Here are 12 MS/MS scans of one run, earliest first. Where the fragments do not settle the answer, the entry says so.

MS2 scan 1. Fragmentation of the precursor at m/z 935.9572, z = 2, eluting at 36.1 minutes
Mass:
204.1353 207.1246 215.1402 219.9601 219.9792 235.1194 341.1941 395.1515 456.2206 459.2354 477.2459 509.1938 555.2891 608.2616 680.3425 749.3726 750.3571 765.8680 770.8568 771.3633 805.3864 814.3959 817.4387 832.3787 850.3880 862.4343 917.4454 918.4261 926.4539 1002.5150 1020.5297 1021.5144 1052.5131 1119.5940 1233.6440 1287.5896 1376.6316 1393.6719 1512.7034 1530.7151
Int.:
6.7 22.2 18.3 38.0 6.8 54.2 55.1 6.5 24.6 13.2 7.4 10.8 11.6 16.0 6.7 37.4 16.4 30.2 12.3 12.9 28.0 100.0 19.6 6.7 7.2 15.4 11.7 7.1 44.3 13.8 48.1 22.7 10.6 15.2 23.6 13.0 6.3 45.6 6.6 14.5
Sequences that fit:
#1 ELPHC[Carbamidomethyl]NVGTIGHVDHGK selected as M+1, confident
Explained intensity: 80%
Cleavages seen: 11 of 16
Fragment annotation: y(2) at 204.1353; int PH-CO at 207.1246; a(2) at 215.1402; int PH at 235.1194; y(3) at 341.1941; int PHC[Carbamidomethyl] at 395.1515; y(4) at 456.2206; b(4)-H2O at 459.2354; b(4) at 477.2459; int PHC[Carbamidomethyl]N at 509.1938; y(5) at 555.2891; int PHC[Carbamidomethyl]NV at 608.2616; y(7) at 749.3726; y(14)++ at 765.8680; y(15)-H2O++ at 805.3864; y(15)++ at 814.3959; b(7)-H2O at 832.3787; b(7) at 850.3880; y(16)-NH3++ at 862.4343; precursor-H2O++ at 926.4539; y(10)-H2O at 1002.5150; y(10) at 1020.5297; y(11) at 1119.5940; y(12) at 1233.6440; y(13)-NH3 at 1376.6316; y(13) at 1393.6719; b(14)-NH3 at 1512.7034; y(14) at 1530.7151

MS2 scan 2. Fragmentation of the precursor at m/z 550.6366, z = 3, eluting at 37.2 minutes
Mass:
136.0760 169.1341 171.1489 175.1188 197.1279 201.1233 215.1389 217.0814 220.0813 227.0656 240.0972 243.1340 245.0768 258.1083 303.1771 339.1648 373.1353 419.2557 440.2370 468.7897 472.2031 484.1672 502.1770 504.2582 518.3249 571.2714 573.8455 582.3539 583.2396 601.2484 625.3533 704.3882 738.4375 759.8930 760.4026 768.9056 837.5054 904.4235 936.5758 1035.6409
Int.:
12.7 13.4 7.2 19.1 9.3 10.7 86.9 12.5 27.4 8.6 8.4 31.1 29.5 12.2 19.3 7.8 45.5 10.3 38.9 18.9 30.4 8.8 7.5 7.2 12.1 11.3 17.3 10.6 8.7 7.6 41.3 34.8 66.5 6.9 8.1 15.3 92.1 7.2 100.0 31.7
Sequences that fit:
#1 LEDEQVVVLK[Carbamidomethyl]HQR, fairly confident
Error: -1.0 ppm
Explained intensity: 85%
Cleavages seen: 11 of 12
Fragment annotation: y(1) at 175.1188; a(2) at 215.1389; int ED-CO at 217.0814; int ED-H2O at 227.0656; int EQ-H2O at 240.0972; b(2) at 243.1340; int ED at 245.0768; int EQ at 258.1083; y(2) at 303.1771; int DEQ at 373.1353; y(6)++ at 419.2557; y(3) at 440.2370; y(7)++ at 468.7897; int DEQV at 472.2031; int EDEQ at 502.1770; y(8)++ at 518.3249; y(9)-NH3++ at 573.8455; y(9)++ at 582.3539; y(4) at 625.3533; y(11)++ at 704.3882; y(5) at 738.4375; y(12)-NH3++ at 760.4026; y(12)++ at 768.9056; y(6) at 837.5054; y(7) at 936.5758; y(8) at 1035.6409

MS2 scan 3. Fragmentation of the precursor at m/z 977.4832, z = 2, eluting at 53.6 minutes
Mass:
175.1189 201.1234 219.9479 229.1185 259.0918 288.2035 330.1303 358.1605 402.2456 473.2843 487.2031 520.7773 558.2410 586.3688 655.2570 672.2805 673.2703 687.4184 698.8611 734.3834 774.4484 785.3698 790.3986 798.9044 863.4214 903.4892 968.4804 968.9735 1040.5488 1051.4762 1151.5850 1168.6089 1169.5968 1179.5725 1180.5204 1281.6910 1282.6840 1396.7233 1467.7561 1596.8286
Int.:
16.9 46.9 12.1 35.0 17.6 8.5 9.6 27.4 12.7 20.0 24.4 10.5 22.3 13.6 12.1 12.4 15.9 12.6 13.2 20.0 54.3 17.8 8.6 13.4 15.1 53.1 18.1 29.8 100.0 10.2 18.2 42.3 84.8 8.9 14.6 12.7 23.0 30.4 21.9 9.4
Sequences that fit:
#1 DLEEAN[Deamidated]IQHESTLANLR, tentative
#2 DLEEANIQ[Deamidated]HESTLANLR, tentative
Fragment annotation (best match): y(1) at 175.1189; a(2) at 201.1234; b(2) at 229.1185; int EE at 259.0918; y(2) at 288.2035; int EEA at 330.1303; b(3) at 358.1605; y(3) at 402.2456; y(4) at 473.2843; b(4) at 487.2031; y(9)++ at 520.7773; b(5) at 558.2410; y(5) at 586.3688; b(6)-H2O at 655.2570; b(6) at 673.2703; y(6) at 687.4184; y(12)++ at 698.8611; y(13)++ at 734.3834; y(7) at 774.4484; y(14)-NH3++ at 790.3986; y(14)++ at 798.9044; y(15)++ at 863.4214; y(8) at 903.4892; precursor-H2O++ at 968.4804; precursor-NH3++ at 968.9735; y(9) at 1040.5488; b(9) at 1051.4762; y(10)-NH3 at 1151.5850; y(10) at 1168.6089; b(10) at 1180.5204; y(11) at 1281.6910; y(12) at 1396.7233; y(13) at 1467.7561

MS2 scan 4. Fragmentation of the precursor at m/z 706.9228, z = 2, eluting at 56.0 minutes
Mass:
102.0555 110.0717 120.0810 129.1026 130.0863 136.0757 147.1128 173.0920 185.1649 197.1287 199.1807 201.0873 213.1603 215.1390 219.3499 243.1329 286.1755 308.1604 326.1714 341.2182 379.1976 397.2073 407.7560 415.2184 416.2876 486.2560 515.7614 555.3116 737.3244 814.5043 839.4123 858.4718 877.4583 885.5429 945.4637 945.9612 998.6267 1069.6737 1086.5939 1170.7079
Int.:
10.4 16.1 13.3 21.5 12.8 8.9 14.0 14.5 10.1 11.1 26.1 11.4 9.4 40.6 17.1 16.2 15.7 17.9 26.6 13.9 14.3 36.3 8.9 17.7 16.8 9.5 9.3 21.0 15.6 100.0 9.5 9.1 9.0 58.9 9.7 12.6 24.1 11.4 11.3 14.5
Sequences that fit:
#1 EITALAPSTIK[Formyl]IK, fairly confident
Error: +1.7 ppm
Explained intensity: 63%
Cleavages seen: 6 of 12
Fragment annotation: a(1) at 102.0555; y(1)-H2O at 129.1026; y(1)-NH3 at 130.0863; y(1) at 147.1128; int TA at 173.0920; a(2) at 215.1390; b(2) at 243.1329; int ITA at 286.1755; b(3)-H2O at 326.1714; b(4)-H2O at 397.2073; y(7)++ at 407.7560; b(4) at 415.2184; y(3) at 416.2876; int PSTIK[Formyl] at 555.3116; y(7) at 814.5043; y(8) at 885.5429; y(9) at 998.6267; y(11) at 1170.7079

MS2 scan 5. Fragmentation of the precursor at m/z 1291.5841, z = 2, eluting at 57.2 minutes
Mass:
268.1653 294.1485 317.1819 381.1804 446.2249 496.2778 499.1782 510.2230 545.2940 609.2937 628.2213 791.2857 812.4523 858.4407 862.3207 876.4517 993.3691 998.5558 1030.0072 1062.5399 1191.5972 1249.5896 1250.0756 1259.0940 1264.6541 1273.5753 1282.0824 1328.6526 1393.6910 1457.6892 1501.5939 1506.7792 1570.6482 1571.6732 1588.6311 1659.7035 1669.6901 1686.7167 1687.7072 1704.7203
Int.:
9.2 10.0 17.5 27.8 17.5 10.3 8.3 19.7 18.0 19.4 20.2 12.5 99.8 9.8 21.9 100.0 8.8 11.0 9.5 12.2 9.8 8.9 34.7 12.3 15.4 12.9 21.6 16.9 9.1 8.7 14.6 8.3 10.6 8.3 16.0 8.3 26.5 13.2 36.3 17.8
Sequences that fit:
#1 QNTDGEYAMLEHESVPGIVESM[Oxidation]K selected as M+2, fairly confident
Explained intensity: 81%
Cleavages seen: 8 of 22
Fragment annotation: int PGI at 268.1653; y(2) at 294.1485; y(3)-CH4SO at 317.1819; y(3) at 381.1804; y(4)-CH4SO at 446.2249; int PGIVE at 496.2778; b(5)-NH3 at 499.1782; y(4) at 510.2230; y(5)-CH4SO at 545.2940; y(5) at 609.2937; b(6)-NH3 at 628.2213; b(7)-NH3 at 791.2857; y(8)-CH4SO at 812.4523; y(8)-H2O at 858.4407; b(8)-NH3 at 862.3207; y(8) at 876.4517; b(9)-NH3 at 993.3691; y(10)-CH4SO at 998.5558; y(11) at 1191.5972; y(12)-CH4SO at 1264.6541; precursor-NH3++ at 1282.0824; y(12) at 1328.6526; y(13)-CH4SO at 1393.6910; y(13) at 1457.6892; b(13)-NH3 at 1501.5939; y(14)-CH4SO at 1506.7792; b(14)-NH3 at 1588.6311; b(15)-H2O at 1686.7167; b(15)-H2O isotope at 1687.7072; b(15) at 1704.7203

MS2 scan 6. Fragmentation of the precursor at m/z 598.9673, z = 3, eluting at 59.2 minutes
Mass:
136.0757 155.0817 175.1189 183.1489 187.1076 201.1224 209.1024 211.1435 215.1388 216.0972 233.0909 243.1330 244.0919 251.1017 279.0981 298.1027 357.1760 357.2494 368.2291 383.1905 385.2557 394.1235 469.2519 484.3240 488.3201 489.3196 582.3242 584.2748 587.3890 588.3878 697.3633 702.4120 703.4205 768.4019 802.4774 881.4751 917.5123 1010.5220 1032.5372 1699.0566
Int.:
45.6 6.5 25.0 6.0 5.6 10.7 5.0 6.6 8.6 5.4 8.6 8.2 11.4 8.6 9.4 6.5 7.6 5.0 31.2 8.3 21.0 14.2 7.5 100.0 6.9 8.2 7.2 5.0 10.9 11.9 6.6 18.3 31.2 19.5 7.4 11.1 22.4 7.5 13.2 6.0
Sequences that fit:
#1 EADINELEIALDHANK, fairly confident
Error: +0.3 ppm
Explained intensity: 11%
Cleavages seen: 6 of 15
Fragment annotation: b(3)-H2O at 298.1027; y(4) at 469.2519; y(5) at 584.2748; y(6) at 697.3633; y(7) at 768.4019; y(8) at 881.4751; y(9) at 1010.5220

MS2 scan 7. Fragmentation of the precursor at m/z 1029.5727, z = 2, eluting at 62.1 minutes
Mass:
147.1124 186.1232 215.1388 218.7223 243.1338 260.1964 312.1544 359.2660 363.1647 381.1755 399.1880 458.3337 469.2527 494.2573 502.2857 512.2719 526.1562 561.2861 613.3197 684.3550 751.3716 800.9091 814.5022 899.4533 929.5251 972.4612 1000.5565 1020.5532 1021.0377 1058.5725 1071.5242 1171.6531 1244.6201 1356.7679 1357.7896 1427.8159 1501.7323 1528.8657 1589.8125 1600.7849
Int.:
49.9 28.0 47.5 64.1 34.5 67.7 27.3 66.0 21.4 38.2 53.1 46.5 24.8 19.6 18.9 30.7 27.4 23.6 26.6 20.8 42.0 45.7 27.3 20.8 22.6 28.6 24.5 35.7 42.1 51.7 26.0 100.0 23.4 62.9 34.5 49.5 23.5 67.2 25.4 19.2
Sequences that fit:
#1 ELSSITAK[Carbamidomethyl]LEDEQVVVLK, fairly confident
Error: +2.5 ppm
Explained intensity: 71%
Cleavages seen: 13 of 17
Fragment annotation: y(1) at 147.1124; a(2) at 215.1388; b(2) at 243.1338; y(2) at 260.1964; b(3)-H2O at 312.1544; y(3) at 359.2660; b(4)-H2O at 399.1880; y(4) at 458.3337; b(5)-H2O at 512.2719; b(6)-H2O at 613.3197; b(7)-H2O at 684.3550; b(13)++ at 751.3716; b(14)++ at 800.9091; y(7) at 814.5022; y(8) at 929.5251; b(9) at 1000.5565; precursor-H2O++ at 1020.5532; y(9) at 1058.5725; y(10) at 1171.6531; b(11) at 1244.6201; y(11) at 1356.7679; y(12) at 1427.8159; b(13) at 1501.7323; y(13) at 1528.8657; b(14) at 1600.7849

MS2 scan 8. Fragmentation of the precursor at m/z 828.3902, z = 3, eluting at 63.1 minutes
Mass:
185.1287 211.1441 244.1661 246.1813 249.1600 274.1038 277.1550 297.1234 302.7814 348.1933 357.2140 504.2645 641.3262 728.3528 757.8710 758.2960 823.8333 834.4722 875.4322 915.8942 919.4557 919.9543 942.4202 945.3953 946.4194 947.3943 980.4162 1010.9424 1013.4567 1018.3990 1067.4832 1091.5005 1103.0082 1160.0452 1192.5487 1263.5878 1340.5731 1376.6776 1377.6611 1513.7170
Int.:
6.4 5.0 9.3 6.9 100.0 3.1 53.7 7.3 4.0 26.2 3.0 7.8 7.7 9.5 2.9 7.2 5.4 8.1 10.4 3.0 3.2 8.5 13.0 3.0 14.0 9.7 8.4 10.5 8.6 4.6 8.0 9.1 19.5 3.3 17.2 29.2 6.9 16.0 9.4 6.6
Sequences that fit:
#1 YLALESMC[Carbamidomethyl]HLATSEFSHEEVK selected as M+2, confident
Explained intensity: 73%
Cleavages seen: 14 of 20
Fragment annotation: int LA at 185.1287; y(2) at 246.1813; a(2) at 249.1600; b(2) at 277.1550; b(3) at 348.1933; y(3)-H2O at 357.2140; y(4) at 504.2645; y(5) at 641.3262; y(6) at 728.3528; y(7) at 875.4322; y(16)++ at 946.4194; y(17)++ at 1010.9424; y(18)++ at 1067.4832; y(9) at 1091.5005; y(19)++ at 1103.0082; y(10) at 1192.5487; y(11) at 1263.5878; y(12) at 1376.6776; y(13) at 1513.7170

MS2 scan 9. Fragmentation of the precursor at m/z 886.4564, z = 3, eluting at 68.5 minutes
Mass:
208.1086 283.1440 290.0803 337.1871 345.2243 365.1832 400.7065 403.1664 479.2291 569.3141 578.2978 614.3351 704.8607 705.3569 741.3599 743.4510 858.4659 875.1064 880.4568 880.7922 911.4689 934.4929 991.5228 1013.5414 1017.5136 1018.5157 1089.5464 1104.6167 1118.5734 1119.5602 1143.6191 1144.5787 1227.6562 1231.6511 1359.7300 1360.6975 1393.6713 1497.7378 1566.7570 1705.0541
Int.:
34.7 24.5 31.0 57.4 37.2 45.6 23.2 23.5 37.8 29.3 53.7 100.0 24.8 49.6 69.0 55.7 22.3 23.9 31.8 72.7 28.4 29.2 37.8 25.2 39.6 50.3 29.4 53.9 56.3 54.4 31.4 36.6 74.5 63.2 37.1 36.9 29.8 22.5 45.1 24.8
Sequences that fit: no peptide assigned

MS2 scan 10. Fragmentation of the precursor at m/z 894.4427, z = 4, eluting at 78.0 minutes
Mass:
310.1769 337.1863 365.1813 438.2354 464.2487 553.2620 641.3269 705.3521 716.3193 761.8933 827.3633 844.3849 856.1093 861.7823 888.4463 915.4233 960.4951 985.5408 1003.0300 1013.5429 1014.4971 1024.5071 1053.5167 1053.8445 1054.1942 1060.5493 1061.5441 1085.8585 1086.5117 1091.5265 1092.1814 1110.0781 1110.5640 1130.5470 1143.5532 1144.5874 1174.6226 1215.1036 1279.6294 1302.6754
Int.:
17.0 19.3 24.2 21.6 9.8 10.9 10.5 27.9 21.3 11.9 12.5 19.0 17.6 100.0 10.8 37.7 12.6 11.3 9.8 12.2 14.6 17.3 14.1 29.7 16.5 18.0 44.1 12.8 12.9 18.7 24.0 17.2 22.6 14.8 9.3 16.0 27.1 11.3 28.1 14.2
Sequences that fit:
#1 DALNSALDDELARDDRVFILGEEVAQYDGAYK selected as M+3, fairly confident
Explained intensity: 29%
Cleavages seen: 10 of 31
Fragment annotation: y(2) at 310.1769; y(4) at 438.2354; y(5) at 553.2620; y(6) at 716.3193; y(7)-NH3 at 827.3633; y(7) at 844.3849; y(9) at 1014.4971; y(27)+++ at 1024.5071; y(28)+++ at 1053.5167; y(28)+++ isotope at 1053.8445; y(29)+++ at 1091.5265; b(22)++ at 1215.1036; b(23)++ at 1279.6294

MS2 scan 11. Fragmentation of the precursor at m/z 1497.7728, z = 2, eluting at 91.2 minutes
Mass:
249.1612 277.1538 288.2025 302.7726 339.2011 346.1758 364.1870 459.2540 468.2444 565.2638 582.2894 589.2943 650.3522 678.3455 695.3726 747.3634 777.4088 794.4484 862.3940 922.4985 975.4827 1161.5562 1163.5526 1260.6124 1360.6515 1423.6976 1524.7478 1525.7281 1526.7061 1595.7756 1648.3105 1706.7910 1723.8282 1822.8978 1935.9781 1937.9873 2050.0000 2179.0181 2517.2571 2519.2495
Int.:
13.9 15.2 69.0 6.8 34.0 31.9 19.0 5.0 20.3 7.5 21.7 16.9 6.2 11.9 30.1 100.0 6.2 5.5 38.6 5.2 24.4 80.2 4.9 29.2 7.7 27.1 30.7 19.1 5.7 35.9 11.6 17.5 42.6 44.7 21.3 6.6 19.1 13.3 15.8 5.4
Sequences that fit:
#1 YLSLPLQENIVQATYVWIDGTGEDLR selected as M+1, confident
Explained intensity: 87%
Cleavages seen: 17 of 25
Fragment annotation: a(2) at 249.1612; b(2) at 277.1538; y(2) at 288.2025; int PLQ at 339.2011; b(3)-H2O at 346.1758; b(3) at 364.1870; b(4)-H2O at 459.2540; int PLQE at 468.2444; int PLQEN at 582.2894; y(5) at 589.2943; int PLQENI at 695.3726; y(7) at 747.3634; y(8) at 862.3940; y(9) at 975.4827; y(10) at 1161.5562; y(11) at 1260.6124; y(12) at 1423.6976; y(13) at 1524.7478; y(14) at 1595.7756; y(15)-NH3 at 1706.7910; y(15) at 1723.8282; y(16) at 1822.8978; y(17) at 1935.9781; y(18) at 2050.0000; y(22) at 2517.2571

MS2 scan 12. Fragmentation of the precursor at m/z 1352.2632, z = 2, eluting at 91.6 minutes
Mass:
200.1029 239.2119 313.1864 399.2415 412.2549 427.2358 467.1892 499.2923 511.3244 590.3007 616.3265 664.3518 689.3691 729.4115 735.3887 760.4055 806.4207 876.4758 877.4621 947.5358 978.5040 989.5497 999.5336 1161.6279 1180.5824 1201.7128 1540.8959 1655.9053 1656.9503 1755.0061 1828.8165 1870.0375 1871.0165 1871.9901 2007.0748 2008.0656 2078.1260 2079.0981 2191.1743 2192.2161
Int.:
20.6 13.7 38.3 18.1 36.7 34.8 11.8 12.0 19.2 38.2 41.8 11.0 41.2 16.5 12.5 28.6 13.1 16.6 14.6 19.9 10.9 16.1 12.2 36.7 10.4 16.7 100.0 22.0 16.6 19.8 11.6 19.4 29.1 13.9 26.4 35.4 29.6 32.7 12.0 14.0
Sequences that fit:
#1 AQLVVIAHDVDPLELVLFLPALC[Carbamidomethyl]R selected as M+2, confident
Explained intensity: 59%
Cleavages seen: 15 of 23
Fragment annotation: b(2) at 200.1029; b(3) at 313.1864; b(4) at 412.2549; int HDVD at 467.1892; b(5) at 511.3244; y(5) at 616.3265; y(6) at 729.4115; y(7) at 876.4758; b(9) at 947.5358; y(8) at 989.5497; b(11) at 1161.6279; y(10) at 1201.7128; y(13) at 1540.8959; y(14) at 1655.9053; y(15) at 1755.0061; y(16) at 1870.0375; y(17) at 2007.0748; y(17) isotope at 2008.0656; y(18) at 2078.1260; y(19) at 2191.1743

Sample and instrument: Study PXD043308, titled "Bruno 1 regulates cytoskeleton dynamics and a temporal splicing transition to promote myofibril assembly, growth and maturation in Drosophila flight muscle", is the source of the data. The sample derives from Drosophila melanogaster. Recorded for this sample: material: flight muscle. Digestion enzyme: trypsin. These are HCD spectra acquired on Q Exactive HF.